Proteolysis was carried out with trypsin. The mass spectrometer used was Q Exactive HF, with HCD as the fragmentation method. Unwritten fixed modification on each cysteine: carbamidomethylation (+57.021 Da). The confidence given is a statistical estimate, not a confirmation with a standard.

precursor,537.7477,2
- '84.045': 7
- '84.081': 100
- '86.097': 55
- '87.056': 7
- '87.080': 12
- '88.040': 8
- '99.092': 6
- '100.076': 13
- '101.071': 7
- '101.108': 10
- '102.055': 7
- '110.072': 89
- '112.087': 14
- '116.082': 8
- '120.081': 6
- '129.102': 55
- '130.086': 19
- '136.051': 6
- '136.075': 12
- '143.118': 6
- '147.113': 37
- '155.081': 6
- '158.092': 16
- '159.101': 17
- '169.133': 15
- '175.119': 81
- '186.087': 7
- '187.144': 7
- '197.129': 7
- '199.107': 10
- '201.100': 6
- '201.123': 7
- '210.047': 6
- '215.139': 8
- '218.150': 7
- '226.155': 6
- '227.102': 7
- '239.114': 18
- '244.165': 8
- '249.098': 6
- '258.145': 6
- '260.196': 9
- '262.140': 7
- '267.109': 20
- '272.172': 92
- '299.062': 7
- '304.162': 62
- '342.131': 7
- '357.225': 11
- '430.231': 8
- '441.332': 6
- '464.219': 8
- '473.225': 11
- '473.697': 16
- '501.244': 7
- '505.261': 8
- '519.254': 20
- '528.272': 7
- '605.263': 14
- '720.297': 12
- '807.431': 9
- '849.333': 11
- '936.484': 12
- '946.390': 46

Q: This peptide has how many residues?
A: The peptide has 8 residues.

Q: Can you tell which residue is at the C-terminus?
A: R, that is, arginine.

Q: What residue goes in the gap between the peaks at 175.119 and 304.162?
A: Measured gap 129.043 versus residue mass 129.043: a match to glutamate (E).

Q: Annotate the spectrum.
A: 84.045 is E-18 immonium, 84.081 is K-17 immonium, 88.040 is D immonium, 101.108 is a1, 102.055 is E immonium, 112.087 is R-17 immonium, 158.092 is y1-17, 175.119 is y1, 226.155 is b2, 227.102 is b4-17^2+, 304.162 is y2, 342.131 is int(PED), 473.697 is y7^2+, 605.263 is y4, 720.297 is y5, 849.333 is y6, 946.390 is y7

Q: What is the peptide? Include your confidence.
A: KPEDWDER
How sure: firm

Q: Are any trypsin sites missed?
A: There are none.

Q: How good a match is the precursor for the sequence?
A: We calculate m/z 537.7462, so the error is +2.8 ppm.